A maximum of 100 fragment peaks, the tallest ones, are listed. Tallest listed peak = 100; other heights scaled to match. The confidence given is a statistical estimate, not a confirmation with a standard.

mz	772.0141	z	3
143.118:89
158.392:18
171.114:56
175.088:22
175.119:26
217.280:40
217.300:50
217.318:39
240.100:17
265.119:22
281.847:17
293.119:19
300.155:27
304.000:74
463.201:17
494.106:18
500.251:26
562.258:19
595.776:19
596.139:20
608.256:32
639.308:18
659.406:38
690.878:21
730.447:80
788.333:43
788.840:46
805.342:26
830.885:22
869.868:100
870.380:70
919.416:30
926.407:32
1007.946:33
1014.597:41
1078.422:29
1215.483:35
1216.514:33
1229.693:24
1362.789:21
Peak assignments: 175.119 [y(1) +R], 1078.422 [y(9)], 1215.483 [y(10) +H], 608.256 [y(10)^2], 788.333 [y(13)^2 +FNV], 869.868 [y(14)^2 +Y], 926.407 [y(15)^2 +L], 1007.946 [y(16)^2 +Y], 171.114 [b(2) +GL], 300.155 [b(3) +E], 143.118 [a(2)], 788.840 [y(13)^2 isotope]
What it could be:
#1 GLEYLYFNVHDDDIDDQSR, 0.90
Formula: C101H144N26O37; Theoretical neutral mass: 2313.0186 Da; Share of listed intensity explained: 39%; Bonds covered: 8 of 18; Protein: Dynein light intermediate chain (dync1li1, Q1LUM9); Organism: Danio rerio; Neutral mass: 2313.020 Da; Order not fixed by the main ion series: G1-L2, F7-V9, D11-S18

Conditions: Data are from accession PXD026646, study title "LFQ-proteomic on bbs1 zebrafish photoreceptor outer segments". The sample was obtained from Danio rerio. Experimental condition: material: photoreceptor outer segments (retina); genotype: bbs1 knockout; time: adult, 5 months; extract: sucrose gradient enriched outer segments. Cleaved with trypsin. Instrument: Q Exactive HF (fragmentation by HCD).